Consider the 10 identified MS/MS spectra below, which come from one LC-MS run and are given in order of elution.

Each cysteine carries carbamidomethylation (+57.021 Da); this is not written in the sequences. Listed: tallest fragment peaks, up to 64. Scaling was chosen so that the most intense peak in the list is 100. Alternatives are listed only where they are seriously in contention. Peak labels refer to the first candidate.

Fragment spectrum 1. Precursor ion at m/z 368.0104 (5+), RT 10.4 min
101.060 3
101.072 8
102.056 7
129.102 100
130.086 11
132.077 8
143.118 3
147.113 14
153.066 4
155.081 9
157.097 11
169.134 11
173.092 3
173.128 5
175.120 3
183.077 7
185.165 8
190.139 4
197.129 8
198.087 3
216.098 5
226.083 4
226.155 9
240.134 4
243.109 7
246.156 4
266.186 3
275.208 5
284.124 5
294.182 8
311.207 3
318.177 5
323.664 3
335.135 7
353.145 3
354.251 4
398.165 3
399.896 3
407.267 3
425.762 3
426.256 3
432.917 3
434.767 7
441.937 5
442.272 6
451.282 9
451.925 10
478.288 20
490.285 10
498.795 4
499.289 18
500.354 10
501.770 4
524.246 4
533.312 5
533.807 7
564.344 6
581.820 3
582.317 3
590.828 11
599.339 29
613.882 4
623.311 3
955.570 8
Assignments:
147.113 → y(1)
275.208 → y(2)
500.354 → y(4)
564.344 → y(9)^2
613.882 → y(10)^2
441.937 → y(11)^3
129.102 → y(1)-18
130.086 → y(1)-17
434.767 → y(7)-18^2
498.795 → y(8)-18^2
499.289 → y(8)-17^2
183.077 → b(2)-18
284.124 → b(3)-18
398.165 → b(4)-18
102.056 → a(1)
173.092 → a(2)
294.182 → internal-PPV
354.251 → internal-KPK
407.267 → internal-PPVI
101.072 → imm Q
442.272 → y(11)^3 iso1
Peptide call: EATNPPVIQEEKPKKK (good)

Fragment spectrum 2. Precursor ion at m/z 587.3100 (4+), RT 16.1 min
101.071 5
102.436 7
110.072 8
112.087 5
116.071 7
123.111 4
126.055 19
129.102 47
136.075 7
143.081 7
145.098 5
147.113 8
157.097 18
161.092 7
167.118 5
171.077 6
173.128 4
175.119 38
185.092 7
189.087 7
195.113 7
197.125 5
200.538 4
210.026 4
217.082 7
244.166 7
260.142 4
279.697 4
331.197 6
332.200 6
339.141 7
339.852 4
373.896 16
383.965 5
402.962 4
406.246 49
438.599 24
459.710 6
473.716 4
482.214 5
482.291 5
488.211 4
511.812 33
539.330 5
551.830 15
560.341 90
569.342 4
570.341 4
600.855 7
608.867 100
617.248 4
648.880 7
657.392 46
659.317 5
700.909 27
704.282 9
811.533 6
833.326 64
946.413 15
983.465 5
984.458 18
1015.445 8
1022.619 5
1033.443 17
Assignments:
175.119 → y(1)
811.533 → y(7)
1022.619 → y(9)
511.812 → y(9)^2
560.341 → y(10)^2
373.896 → y(10)^3
608.867 → y(11)^2
406.246 → y(11)^3
657.392 → y(12)^2
438.599 → y(12)^3
700.909 → y(13)^2
217.082 → b(2)
704.282 → b(6)
833.326 → b(7)
946.413 → b(8)
1033.443 → b(9)
551.830 → y(10)-17^2
648.880 → y(12)-17^2
1015.445 → b(9)-18
189.087 → a(2)
157.097 → internal-SP-28
167.118 → internal-PP-28
185.092 → internal-SP
195.113 → internal-PP
488.211 → internal-DSRE
112.087 → imm R-17
Peptide call: TDSREDEISPPPPNPVVKGRR (firm)

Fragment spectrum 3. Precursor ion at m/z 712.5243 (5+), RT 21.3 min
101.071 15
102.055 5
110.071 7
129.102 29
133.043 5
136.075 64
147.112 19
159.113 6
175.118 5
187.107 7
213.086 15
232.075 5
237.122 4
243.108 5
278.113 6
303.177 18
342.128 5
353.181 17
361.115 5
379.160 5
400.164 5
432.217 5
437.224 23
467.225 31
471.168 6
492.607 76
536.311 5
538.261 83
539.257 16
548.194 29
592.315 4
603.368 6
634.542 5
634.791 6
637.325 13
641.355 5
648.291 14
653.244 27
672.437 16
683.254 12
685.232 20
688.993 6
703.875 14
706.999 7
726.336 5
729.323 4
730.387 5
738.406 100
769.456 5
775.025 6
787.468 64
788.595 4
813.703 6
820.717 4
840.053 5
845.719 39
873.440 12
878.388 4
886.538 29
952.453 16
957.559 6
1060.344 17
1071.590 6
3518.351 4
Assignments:
175.118 → y(1)
303.177 → y(2)
432.217 → y(3)
648.291 → y(5)
873.440 → y(7)
437.224 → y(7)^2
738.406 → y(12)^2
492.607 → y(12)^3
688.993 → y(17)^3
775.025 → y(19)^3
845.719 → y(21)^3
187.107 → b(2)
729.323 → b(7)-18
159.113 → a(2)
342.128 → internal-PDE
361.115 → internal-CAE
379.160 → internal-TYN
471.168 → internal-PDEE
603.368 → internal-PRVIH
101.071 → imm Q
102.055 → imm E
110.071 → imm H
133.043 → imm C(cam)
136.075 → imm Y
Peptide call: VSVCAETYNPDEEEEDTDPRVIHPKTDEQR (good)

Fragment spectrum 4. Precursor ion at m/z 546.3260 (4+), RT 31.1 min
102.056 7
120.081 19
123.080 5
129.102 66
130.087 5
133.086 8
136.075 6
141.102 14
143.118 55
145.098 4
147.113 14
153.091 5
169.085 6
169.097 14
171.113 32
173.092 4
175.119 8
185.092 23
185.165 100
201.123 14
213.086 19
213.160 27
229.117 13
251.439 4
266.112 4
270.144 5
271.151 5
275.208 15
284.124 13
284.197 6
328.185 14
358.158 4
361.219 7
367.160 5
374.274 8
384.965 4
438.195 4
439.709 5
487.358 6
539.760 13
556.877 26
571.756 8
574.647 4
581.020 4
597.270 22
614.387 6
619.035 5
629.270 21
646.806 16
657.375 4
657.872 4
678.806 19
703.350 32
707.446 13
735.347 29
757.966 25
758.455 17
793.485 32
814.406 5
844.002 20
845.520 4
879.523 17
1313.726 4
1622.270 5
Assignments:
147.113 → y(1)
275.208 → y(2)
374.274 → y(3)
487.358 → y(4)
556.877 → y(9)^2
614.387 → y(10)^2
707.446 → y(12)^2
757.966 → y(13)^2
793.485 → y(14)^2
844.002 → y(15)^2
879.523 → y(16)^2
619.035 → y(17)^3
657.375 → y(18)^3
213.160 → b(2)
328.185 → b(3)
129.102 → y(1)-18
130.087 → y(1)-17
185.165 → a(2)
270.144 → internal-PAT
284.124 → internal-DPA
Peptide call: VIDPATATSVDLRDIKIVKK (firm)

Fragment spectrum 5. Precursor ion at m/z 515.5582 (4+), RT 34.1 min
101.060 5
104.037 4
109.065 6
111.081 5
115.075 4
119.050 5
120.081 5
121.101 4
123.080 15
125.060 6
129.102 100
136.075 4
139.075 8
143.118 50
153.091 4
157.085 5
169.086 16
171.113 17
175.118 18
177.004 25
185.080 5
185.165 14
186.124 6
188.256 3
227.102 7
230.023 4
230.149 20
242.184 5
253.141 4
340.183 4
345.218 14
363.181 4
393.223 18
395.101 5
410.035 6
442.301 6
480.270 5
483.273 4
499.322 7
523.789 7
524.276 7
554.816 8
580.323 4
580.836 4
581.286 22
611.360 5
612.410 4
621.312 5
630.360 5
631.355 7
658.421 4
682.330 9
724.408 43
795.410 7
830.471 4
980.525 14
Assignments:
175.118 → y(1)
393.223 → y(3)
581.286 → y(5)
682.330 → y(6)
795.410 → y(7)
980.525 → y(9)
554.816 → y(10)^2
611.360 → y(11)^2
724.408 → y(13)^2
483.273 → y(13)^3
830.471 → y(15)^2
630.360 → y(17)^3
171.113 → b(2)
499.322 → b(5)
612.410 → b(6)
143.118 → a(2)
340.183 → internal-IPE
442.301 → internal-TKVI
120.081 → imm F
Peptide call: AVTKVIPELKGKLTGMAFR (firm)

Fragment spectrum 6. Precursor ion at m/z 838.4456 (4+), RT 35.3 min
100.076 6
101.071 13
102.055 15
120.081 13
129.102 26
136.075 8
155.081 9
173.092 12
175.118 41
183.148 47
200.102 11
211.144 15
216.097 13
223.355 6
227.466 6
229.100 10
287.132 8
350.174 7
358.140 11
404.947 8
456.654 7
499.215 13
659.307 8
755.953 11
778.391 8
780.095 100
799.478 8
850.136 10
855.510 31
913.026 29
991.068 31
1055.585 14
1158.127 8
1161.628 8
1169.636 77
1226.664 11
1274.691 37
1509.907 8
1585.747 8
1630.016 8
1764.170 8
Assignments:
175.118 → y(1)
1509.907 → y(13)
855.510 → y(15)^2
913.026 → y(16)^2
991.068 → y(18)^2
1055.585 → y(19)^2
1169.636 → y(21)^2
780.095 → y(21)^3
1274.691 → y(23)^2
850.136 → y(23)^3
173.092 → b(2)
155.081 → b(2)-18
499.215 → b(6)-18
183.148 → internal-PL-28
200.102 → internal-AQ
211.144 → internal-PL
216.097 → internal-QS
229.100 → internal-PM
287.132 → internal-AQS
358.140 → internal-PME
101.071 → imm Q
102.055 → imm E
Peptide call: ATESGAQSAPLPMEGVDISPKQDEGVLKVIKR (good)

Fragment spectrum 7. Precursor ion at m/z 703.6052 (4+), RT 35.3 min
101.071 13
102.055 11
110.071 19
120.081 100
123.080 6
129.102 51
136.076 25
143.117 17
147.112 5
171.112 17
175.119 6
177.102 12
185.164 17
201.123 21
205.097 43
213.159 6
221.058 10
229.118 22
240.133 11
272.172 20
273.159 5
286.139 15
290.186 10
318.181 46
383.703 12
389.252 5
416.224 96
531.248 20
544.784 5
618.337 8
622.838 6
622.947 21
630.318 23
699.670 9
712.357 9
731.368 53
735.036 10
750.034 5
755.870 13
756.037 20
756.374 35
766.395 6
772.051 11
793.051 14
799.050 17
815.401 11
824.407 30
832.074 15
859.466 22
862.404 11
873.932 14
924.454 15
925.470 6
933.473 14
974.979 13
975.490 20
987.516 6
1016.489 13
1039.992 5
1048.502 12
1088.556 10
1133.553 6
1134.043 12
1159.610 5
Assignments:
175.119 → y(1)
416.224 → y(4)
531.248 → y(5)
630.318 → y(6)
731.368 → y(7)
859.466 → y(8)
987.516 → y(9)
1088.556 → y(10)
544.784 → y(10)^2
1159.610 → y(11)
712.357 → y(13)^2
755.870 → y(14)^2
824.407 → y(15)^2
873.932 → y(16)^2
924.454 → y(17)^2
974.979 → y(18)^2
1048.502 → y(19)^2
1133.553 → y(21)^2
756.037 → y(21)^3
799.050 → y(22)^3
832.074 → y(23)^3
205.097 → b(2)
318.181 → b(3)
862.404 → b(16)^2
815.401 → y(15)-18^2
1039.992 → y(19)-17^2
177.102 → a(2)
290.186 → a(3)
143.117 → internal-GI-28
171.112 → internal-GI
185.164 → internal-IV-28
201.123 → internal-TV
213.159 → internal-IV
229.118 → internal-VE
286.139 → internal-VEG
101.071 → imm Q
102.055 → imm E
110.071 → imm H
120.081 → imm F
136.076 → imm Y
756.374 → y(21)^3 iso1
975.490 → y(18)^2 iso1
Peptide call: FGIVEGLM[+15.9949]TTVHSYTATQKTVDGPSR (firm)

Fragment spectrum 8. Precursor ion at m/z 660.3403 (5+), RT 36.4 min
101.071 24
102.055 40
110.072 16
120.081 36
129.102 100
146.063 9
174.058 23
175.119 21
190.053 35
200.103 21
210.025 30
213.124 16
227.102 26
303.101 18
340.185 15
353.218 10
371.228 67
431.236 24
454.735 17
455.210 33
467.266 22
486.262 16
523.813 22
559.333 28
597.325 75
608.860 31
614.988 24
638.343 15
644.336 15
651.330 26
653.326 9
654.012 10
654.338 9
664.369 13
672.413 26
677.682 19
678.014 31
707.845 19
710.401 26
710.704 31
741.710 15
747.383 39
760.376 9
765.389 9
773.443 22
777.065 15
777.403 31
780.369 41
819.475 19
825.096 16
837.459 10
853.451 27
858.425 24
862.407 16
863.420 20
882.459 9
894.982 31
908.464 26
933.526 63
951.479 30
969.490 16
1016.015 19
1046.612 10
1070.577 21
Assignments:
175.119 → y(1)
431.236 → y(3)
559.333 → y(4)
672.413 → y(5)
819.475 → y(6)
933.526 → y(7)
467.266 → y(7)^2
1046.612 → y(8)
523.813 → y(8)^2
608.860 → y(10)^2
853.451 → y(15)^2
614.988 → y(16)^3
1016.015 → y(18)^2
677.682 → y(18)^3
710.704 → y(19)^3
777.065 → y(21)^3
825.096 → y(23)^3
863.420 → y(24)^3
371.228 → b(3)
597.325 → b(5)
710.401 → b(6)
882.459 → b(8)
969.490 → b(9)
353.218 → b(3)-18
951.479 → b(9)-18
200.103 → internal-AQ
227.102 → internal-EP
340.185 → internal-IEP
455.210 → internal-PELD
101.071 → imm Q
102.055 → imm E
110.072 → imm H
120.081 → imm F
678.014 → y(18)^3 iso1
777.403 → y(21)^3 iso1
Peptide call: KIEPELDGSAQVTSHDASTN[+0.9840]GLINFIKQQR (firm)

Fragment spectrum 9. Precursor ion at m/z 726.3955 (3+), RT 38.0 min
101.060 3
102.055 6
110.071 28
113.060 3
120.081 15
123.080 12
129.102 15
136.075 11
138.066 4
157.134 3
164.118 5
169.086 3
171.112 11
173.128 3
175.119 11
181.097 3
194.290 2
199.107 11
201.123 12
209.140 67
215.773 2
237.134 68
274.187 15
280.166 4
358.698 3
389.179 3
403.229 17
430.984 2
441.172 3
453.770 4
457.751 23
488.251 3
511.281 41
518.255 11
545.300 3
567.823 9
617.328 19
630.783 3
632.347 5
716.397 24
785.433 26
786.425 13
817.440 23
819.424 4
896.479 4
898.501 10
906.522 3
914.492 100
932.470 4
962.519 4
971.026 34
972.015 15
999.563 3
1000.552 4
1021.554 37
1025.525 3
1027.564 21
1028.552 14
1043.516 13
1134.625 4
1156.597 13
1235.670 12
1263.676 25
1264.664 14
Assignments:
175.119 → y(1)
274.187 → y(2)
403.229 → y(3)
518.255 → y(4)
617.328 → y(5)
716.397 → y(6)
358.698 → y(6)^2
817.440 → y(7)
914.492 → y(8)
457.751 → y(8)^2
1043.516 → y(9)
971.026 → y(17)^2
237.134 → b(2)
906.522 → b(8)
453.770 → b(8)^2
1021.554 → b(9)
511.281 → b(9)^2
1134.625 → b(10)
567.823 → b(10)^2
1263.676 → b(11)
632.347 → b(11)^2
896.479 → y(8)-18
1025.525 → y(9)-18
962.519 → y(17)-17^2
209.140 → a(2)
171.112 → internal-AV
173.128 → internal-TV-28
181.097 → internal-PT-18
199.107 → internal-PT
201.123 → internal-TV
102.055 → imm E
110.071 → imm H
120.081 → imm F
Peptide call: HVPRAVFVDLEPTVVDEVR (firm)

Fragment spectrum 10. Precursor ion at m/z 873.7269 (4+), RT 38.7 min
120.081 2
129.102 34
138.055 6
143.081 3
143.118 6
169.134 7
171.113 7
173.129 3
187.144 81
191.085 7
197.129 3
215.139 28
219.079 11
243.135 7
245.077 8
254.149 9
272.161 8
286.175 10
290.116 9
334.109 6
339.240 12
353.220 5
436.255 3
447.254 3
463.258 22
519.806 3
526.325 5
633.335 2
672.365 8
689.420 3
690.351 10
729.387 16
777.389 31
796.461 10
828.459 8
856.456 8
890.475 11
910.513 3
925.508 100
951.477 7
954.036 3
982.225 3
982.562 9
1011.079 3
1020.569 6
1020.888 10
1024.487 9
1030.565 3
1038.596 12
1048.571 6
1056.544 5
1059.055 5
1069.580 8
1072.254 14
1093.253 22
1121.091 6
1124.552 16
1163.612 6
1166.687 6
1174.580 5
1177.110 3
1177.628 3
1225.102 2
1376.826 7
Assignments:
672.365 → y(6)
729.387 → y(7)
828.459 → y(8)
925.508 → y(9)
463.258 → y(9)^2
1038.596 → y(10)
519.806 → y(10)^2
1166.687 → y(11)
1376.826 → y(13)
796.461 → y(16)^2
910.513 → y(18)^2
982.225 → y(29)^3
1020.569 → y(30)^3
1069.580 → y(31)^3
1093.253 → y(32)^3
215.139 → b(2)
286.175 → b(3)
1163.612 → b(23)^2
856.456 → b(25)^3
197.129 → b(2)-18
187.144 → a(2)
143.118 → internal-GL-28
171.113 → internal-GL
191.085 → internal-AM[+15.9949]-28
219.079 → internal-AM[+15.9949]
254.149 → internal-PVG
272.161 → internal-TLG
334.109 → internal-AM[+15.9949]D
339.240 → internal-PIK
982.562 → y(29)^3 iso1
Peptide call: TIAM[+15.9949]DGTEGLVRGQKVLDSGAPIKIPVGPETLGR (good)

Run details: The sample derives from Homo sapiens. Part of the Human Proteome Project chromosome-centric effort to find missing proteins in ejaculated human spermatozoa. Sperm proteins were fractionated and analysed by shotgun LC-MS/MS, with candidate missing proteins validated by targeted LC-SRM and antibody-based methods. Recorded for this sample: material: ejaculated spermatozoa. Digestion was done with trypsin. Fragmentation: HCD.